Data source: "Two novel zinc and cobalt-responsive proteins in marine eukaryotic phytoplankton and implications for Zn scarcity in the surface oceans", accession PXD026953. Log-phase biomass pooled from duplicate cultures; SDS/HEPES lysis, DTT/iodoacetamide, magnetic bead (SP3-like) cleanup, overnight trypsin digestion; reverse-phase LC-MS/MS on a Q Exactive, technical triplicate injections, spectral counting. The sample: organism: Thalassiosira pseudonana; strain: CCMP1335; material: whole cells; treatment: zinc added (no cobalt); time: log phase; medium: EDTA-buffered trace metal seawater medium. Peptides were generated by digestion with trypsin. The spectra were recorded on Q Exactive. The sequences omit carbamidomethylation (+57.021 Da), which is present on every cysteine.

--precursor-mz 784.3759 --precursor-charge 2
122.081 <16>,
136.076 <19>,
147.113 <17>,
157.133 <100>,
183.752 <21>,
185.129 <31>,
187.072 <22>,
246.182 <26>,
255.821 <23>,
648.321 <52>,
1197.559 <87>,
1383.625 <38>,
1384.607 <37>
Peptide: ALGESYDAISEADVK [probable]
Calculated monoisotopic mass: 1566.7413 Da
Precursor mass error: -2.6 ppm
Matched intensity: 80%
Cleavages seen: 5 of 14
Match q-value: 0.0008
From protein: Peptidase M16 N-terminal domain-containing protein (THAPSDRAFT_23111, B8C5T0)
Stretches of unproven order: A1-L2, G3-E4, S5-I9, S10-D13
Ion assignments:
122.081 <16> ?,
136.076 <19> imm. Y,
147.113 <17> y1+,
157.133 <100> a2+,
183.752 <21> ?,
185.129 <31> b2+,
187.072 <22> GE internal,
246.182 <26> y2+,
255.821 <23> ?,
648.321 <52> y6+,
1197.559 <87> y11+,
1383.625 <38> y13+,
1384.607 <37> ?